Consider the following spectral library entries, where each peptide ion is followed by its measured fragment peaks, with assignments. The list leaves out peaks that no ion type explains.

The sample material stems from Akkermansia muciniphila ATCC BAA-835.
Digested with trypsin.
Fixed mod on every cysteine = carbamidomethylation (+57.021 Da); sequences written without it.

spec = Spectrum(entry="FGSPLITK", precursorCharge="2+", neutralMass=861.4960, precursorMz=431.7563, masses=[157.097, 177.102, 183.149, 185.094, 205.097, 211.144, 215.138, 230.152, 248.159, 264.136, 274.120, 286.197, 292.129, 320.705, 324.228, 329.710, 343.231, 349.213, 361.246, 411.260, 422.749, 425.274, 474.326, 502.265, 553.368, 571.381, 597.342, 615.344, 640.404, 658.412, 697.420, 715.433], heights=[0.070, 0.401, 0.115, 0.038, 1.000, 0.178, 0.045, 0.069, 0.359, 0.035, 0.023, 0.118, 0.347, 0.934, 0.072, 0.132, 0.016, 0.035, 0.180, 0.027, 0.897, 0.034, 0.095, 0.036, 0.020, 0.641, 0.030, 0.030, 0.069, 0.545, 0.111, 0.768], ion=["int. SP-CO", "a2", "int. PL-CO", "int. SP", "b2", "int. PL", "int. IT", "y2-H2O", "y2", "a3", "b3-H2O", "y5²⁺", "b3", "y6-H2O²⁺", "int. PLI", "y6²⁺", "y3-H2O", "y7-H2O²⁺", "y3", "int. SPLI", "p-H2O²⁺", "int. PLIT", "y4", "b5", "y5-H2O", "y5", "b6-H2O", "b6", "y6-H2O", "y6", "y7-H2O", "y7"])
How sure: 99%

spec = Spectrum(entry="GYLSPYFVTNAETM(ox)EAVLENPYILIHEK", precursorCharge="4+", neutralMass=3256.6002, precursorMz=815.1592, masses=[167.081, 171.114, 185.093, 193.097, 201.124, 215.140, 216.098, 221.092, 233.130, 243.134, 261.123, 276.157, 277.086, 334.176, 403.198, 413.215, 421.209, 506.798, 526.300, 555.298, 563.823, 681.325, 684.880, 734.421, 752.463, 769.934, 810.394, 828.391, 909.445, 915.539, 927.461, 958.490, 1012.578, 1058.536, 1126.628, 1255.663, 1368.754], heights=[0.092, 0.059, 0.075, 1.000, 0.263, 0.072, 0.118, 0.635, 0.265, 0.107, 0.231, 0.075, 0.089, 0.340, 0.055, 0.375, 0.303, 0.228, 0.143, 0.049, 0.073, 0.075, 0.163, 0.078, 0.134, 0.121, 0.058, 0.109, 0.054, 0.066, 0.102, 0.086, 0.271, 0.044, 0.165, 0.108, 0.092], ion=["int. SP-H2O", "int. AV", "int. SP", "a2", "int. LS", "int. LE-CO", "int. TN", "b2", "int. PY-CO", "int. LE", "int. PY", "y2", "int. M(ox)E", "b3", "b4-H2O", "y3", "b4", "y8²⁺", "y4", "y9-NH3²⁺", "y9²⁺", "b6", "y11²⁺", "y12²⁺", "y6", "y13²⁺", "b7-H2O", "b7", "b8-H2O", "y7", "b8", "y16²⁺", "y8", "y18²⁺", "y9", "y10", "y11"])
How sure: 99%

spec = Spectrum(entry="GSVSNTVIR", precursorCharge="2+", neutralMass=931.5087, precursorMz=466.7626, masses=[158.089, 159.113, 175.119, 187.109, 201.123, 202.080, 216.134, 226.118, 244.127, 271.179, 288.202, 292.674, 313.148, 315.166, 331.163, 345.197, 385.728, 386.222, 387.272, 394.733, 429.254, 429.734, 438.256, 457.758, 458.251, 488.320, 528.241, 529.218, 546.251, 584.346, 585.335, 602.364, 671.380, 672.373, 689.392, 740.384, 741.377, 770.454, 788.465], heights=[0.021, 0.070, 0.252, 0.130, 0.025, 0.028, 0.037, 0.377, 0.067, 0.028, 0.135, 0.020, 0.070, 0.019, 0.085, 0.013, 0.077, 0.025, 0.121, 0.144, 0.015, 0.014, 0.037, 0.235, 0.104, 0.195, 0.018, 0.015, 0.019, 0.027, 0.042, 0.286, 0.081, 0.137, 1.000, 0.014, 0.016, 0.013, 0.125], ion=["y1-NH3", "int. SV-CO", "y1", "int. SV", "int. TV", "int. SN", "a3", "b3-H2O", "b3", "y2-NH3", "y2", "y5-H2O²⁺", "b4-H2O", "int. NTV", "b4", "y6²⁺", "y7-H2O²⁺", "y7-NH3²⁺", "y3", "y7²⁺", "y8-H2O²⁺", "y8-NH3²⁺", "y8²⁺", "p-H2O²⁺", "p-NH3²⁺", "y4", "b6-H2O", "b6-NH3", "b6", "y5-H2O", "y5-NH3", "y5", "y6-H2O", "y6-NH3", "y6", "b8-H2O", "b8-NH3", "y7-H2O", "y7"])
How sure: 99%